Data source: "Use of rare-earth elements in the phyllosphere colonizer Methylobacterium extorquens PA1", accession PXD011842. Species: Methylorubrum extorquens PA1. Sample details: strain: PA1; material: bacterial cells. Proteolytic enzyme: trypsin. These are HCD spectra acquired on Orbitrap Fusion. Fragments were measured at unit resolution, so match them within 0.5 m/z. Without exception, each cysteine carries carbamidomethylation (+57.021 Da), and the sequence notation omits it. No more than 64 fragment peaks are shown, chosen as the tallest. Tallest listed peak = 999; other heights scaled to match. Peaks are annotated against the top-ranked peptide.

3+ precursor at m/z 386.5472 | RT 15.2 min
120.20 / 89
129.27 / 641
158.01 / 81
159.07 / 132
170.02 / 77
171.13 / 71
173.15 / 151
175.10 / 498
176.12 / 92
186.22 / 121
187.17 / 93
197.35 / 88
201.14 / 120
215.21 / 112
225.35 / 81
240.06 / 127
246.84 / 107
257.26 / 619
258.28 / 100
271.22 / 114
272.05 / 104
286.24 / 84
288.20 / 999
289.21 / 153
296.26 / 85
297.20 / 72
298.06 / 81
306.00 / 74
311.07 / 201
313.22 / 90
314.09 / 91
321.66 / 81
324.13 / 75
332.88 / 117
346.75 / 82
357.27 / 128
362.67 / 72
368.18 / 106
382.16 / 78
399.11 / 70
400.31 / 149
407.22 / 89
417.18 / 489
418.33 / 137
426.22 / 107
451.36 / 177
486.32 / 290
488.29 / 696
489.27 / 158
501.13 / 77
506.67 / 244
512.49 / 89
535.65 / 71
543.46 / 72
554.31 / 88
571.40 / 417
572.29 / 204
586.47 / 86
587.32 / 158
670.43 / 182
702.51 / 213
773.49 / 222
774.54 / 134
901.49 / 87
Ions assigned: 175.10: y1 +R, 288.20: y2 +I, 417.18: y3 +E, 488.29: y4 +A, 587.32: y5 +V, 702.51: y6 +D, 773.49: y7 +A, 901.49: y8 +K, 451.36: y8++, 129.27: b2 +AG, 257.26: b3 +Q, 571.40: b6 +KAD, 286.24: b6++, 670.43: b7 +V, 271.22: y2-NH3, 400.31: y3-NH3, 368.18: b4-NH3, 418.33: y3 iso1, 489.27: y4 iso1, 572.29: b6 iso1, 774.54: y7 iso1
ID: AGQKADVAEIR
Confidence: near certain, 99%
PTMs: none | Chemical formula: C48H84N16O17 | Calculated monoisotopic mass: 1156.6200 Da | Precursor error: -0.2 ppm | Matched intensity: 59% | Bonds covered: 9 of 10 | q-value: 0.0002 | Organism: Methylorubrum extorquens